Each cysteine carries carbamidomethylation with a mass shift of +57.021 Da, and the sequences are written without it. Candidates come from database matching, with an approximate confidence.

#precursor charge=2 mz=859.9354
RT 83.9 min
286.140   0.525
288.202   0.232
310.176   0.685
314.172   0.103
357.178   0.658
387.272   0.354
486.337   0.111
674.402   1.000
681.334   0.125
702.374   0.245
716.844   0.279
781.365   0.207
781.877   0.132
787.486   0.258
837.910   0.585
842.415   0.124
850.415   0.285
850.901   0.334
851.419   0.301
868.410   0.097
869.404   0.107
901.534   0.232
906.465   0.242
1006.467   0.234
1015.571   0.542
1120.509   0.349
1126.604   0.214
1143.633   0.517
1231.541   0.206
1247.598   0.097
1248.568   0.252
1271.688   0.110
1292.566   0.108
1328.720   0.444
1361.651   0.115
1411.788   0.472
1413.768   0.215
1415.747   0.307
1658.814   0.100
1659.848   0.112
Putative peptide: MATSGQQNNIGMVVIR
Probability: 0.99
Formula: C70H123N23O23S2
Theoretical neutral mass: 1717.8604 Da
Precursor mass error: -2.4 ppm
Intensity explained: 40%
Backbone bonds with an ion: 11 of 15
Protein match: Small nuclear ribonucleoprotein G (SNRPG, P62308)
Stretches of unproven order: M1-T3, G11-M12, I15-R16
Peak identities: y2 at 288.202 | y3 at 387.272 | y4 at 486.337 | y6 at 674.402 | y7 at 787.486 | y8 at 901.534 | y9 at 1015.571 | y10 at 1143.633 | y11 at 1271.688 | y12 at 1328.720 | y13 at 1415.747 | y10-NH3 at 1126.604 | precursor-NH3 2+ at 851.419

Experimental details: The sample was obtained from Homo sapiens. The sample: run type: fraction series; material: cell lysate tryptic digest; method: 2D SCX-RP UHPLC-MS/MS, long gradients; fraction: SCX 20 mM salt step. Peptide fragmentation: HCD.